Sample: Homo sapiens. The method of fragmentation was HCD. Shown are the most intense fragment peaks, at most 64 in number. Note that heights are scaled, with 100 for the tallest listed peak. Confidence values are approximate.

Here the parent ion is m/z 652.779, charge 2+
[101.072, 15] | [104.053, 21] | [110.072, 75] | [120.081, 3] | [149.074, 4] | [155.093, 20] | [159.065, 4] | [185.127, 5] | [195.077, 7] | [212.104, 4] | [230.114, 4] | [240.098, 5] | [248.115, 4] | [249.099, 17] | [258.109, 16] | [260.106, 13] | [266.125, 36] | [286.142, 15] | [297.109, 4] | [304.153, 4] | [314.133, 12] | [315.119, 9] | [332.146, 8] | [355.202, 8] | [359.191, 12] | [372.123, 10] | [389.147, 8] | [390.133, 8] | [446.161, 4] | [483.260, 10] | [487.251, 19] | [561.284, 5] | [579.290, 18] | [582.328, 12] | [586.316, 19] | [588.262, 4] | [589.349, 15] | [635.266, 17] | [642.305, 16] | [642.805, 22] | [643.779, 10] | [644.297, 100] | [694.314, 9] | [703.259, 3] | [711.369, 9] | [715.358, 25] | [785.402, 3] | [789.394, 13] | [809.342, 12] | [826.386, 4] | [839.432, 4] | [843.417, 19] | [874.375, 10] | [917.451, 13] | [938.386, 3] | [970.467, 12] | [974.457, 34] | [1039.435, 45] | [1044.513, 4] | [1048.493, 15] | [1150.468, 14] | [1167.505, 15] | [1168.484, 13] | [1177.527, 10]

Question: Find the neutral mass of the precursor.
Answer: By the relation M = (m/z − 1.00728) × 2, M is 1303.543 Da.

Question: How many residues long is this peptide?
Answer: 10 residues long.

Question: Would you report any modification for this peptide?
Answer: No, there is none to report.

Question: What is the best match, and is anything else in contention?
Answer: HQTEDDFQRE (99%)

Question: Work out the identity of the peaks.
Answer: {"579.290": "y4+", "694.314": "y5+", "809.342": "y6+", "938.386": "y7+", "1039.435": "y8+", "1167.505": "y9+", "266.125": "b2+", "561.284": "y4-H2O+", "1150.468": "y9-NH3+", "248.115": "b2-H2O+", "249.099": "b2-NH3+", "643.779": "p-H2O++", "101.072": "Q immonium", "110.072": "H immonium", "120.081": "F immonium"}

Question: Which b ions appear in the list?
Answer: b2.

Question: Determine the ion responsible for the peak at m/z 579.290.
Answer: The ion y4+ accounts for m/z 579.290: the last 4 residues (FQRE), charge 1+.

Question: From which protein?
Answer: Mediator of RNA polymerase II transcription subunit 1 (MED1, Q15648), residues 702 to 711.

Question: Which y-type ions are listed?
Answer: y4, y5, y6, y7, y8 and y9.